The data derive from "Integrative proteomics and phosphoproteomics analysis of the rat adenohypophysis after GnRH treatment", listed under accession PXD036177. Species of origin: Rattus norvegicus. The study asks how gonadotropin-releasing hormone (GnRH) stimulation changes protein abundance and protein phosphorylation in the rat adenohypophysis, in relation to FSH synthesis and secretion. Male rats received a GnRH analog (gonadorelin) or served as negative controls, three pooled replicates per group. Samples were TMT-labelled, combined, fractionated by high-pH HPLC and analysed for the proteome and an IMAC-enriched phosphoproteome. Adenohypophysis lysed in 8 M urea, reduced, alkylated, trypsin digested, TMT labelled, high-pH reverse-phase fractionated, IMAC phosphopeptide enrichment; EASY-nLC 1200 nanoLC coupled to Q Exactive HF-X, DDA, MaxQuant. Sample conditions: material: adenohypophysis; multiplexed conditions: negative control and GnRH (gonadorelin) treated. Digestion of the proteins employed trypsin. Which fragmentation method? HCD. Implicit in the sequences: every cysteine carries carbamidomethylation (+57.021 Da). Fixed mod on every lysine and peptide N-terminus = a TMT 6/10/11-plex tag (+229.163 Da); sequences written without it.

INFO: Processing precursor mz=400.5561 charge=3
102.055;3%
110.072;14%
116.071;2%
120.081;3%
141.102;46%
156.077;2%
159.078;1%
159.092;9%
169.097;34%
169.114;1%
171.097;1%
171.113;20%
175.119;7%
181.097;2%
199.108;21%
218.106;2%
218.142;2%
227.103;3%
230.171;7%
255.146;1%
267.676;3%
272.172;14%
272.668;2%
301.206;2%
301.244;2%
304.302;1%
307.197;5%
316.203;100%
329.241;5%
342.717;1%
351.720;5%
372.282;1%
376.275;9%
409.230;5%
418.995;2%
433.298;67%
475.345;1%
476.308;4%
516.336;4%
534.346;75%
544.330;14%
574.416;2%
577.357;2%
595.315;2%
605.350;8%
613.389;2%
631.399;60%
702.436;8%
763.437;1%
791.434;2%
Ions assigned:
y1 +R: 175.119
y2 +P: 272.172
y3 +H: 409.230
y4 +W: 595.315
y4+++: 199.108
b1 +V: 329.241
b2 +F: 476.308
b3 +E: 605.350
b4 +W: 791.434
y2-NH3: 255.146
a1: 301.244
a3: 577.357
a4: 763.437
immonium E: 102.055
immonium H: 110.072
immonium F: 120.081
immonium W: 159.092
tag ion: 230.171
Best match: VFEWHPR
Est. probability: 90%
Modifications: only the fixed ones
Species: Rattus norvegicus